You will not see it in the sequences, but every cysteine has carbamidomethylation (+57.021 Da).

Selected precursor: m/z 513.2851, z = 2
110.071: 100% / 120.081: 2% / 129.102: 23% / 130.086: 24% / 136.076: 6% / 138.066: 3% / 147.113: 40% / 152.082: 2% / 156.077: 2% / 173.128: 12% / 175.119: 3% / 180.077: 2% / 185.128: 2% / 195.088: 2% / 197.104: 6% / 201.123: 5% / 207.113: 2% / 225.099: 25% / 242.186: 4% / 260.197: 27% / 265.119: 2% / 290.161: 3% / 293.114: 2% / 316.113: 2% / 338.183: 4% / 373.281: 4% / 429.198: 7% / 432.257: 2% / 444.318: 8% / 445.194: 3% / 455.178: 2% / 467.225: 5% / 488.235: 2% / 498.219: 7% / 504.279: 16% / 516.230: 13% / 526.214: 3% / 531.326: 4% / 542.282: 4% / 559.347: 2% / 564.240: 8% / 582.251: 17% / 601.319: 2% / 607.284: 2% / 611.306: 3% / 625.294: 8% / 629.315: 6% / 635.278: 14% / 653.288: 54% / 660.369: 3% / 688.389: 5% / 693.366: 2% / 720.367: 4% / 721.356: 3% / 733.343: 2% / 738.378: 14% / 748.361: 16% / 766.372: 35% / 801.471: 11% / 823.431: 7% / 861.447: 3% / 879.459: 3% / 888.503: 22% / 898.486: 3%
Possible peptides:
#1 HSLEDAIIK [firm]
PTMs: none
Elemental formula: C45H76N12O15
Theoretical neutral mass: 1024.5553 Da
Mass error: +0.3 ppm
Share of listed intensity explained: 81%
Backbone bonds with an ion: 8 of 8
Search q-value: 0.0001
Protein's organism: Dehalobacter restrictus
Observed mass: 1024.556 Da
Order not shown by the fragments: none
Fragment assignments: 110.071 [imm. H], 653.288 [b6], 147.113 [y1], 766.372 [b7], 260.197 [y2], 225.099 [b2], 130.086 [y1-NH3], 129.102 [y1-H2O], 888.503 [y8], 582.251 [b5], 504.279 [prec-H2O^2+], 748.361 [b7-H2O], 635.278 [b6-H2O], 738.378 [a7], 801.471 [y7], 625.294 [a6], 444.318 [y4], 564.240 [b5-H2O], 429.198 [internal LEDA], 197.104 [a2], 467.225 [b4], 688.389 [y6], 373.281 [y3], 338.183 [b3], 242.186 [y2-H2O], 879.459 [b8], 445.194 [internal SLED], 861.447 [b8-H2O], 316.113 [internal EDA], 559.347 [y5], 185.128 [internal AI]
Probable co-eluting peptide: TVYEVVTGR, 2+, precursor 512.28. Ions: 175.119 [y1], 201.123 [b2], 432.257 [y4], 531.326 [y5], 660.369 [y6], 823.431 [y7]

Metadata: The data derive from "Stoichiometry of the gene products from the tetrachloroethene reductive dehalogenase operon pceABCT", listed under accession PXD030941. Organism: Dehalobacter restrictus. Cell-free extracts and soluble and membrane fractions from cultures grown on H2 with tetrachloroethene were analysed by discovery shotgun proteomics. These runs guided peptide selection for a targeted, heavy-peptide quantification. Peptides were generated by digestion with trypsin. The fragmentation method was HCD, and the measurements were made on Orbitrap Exploris 480.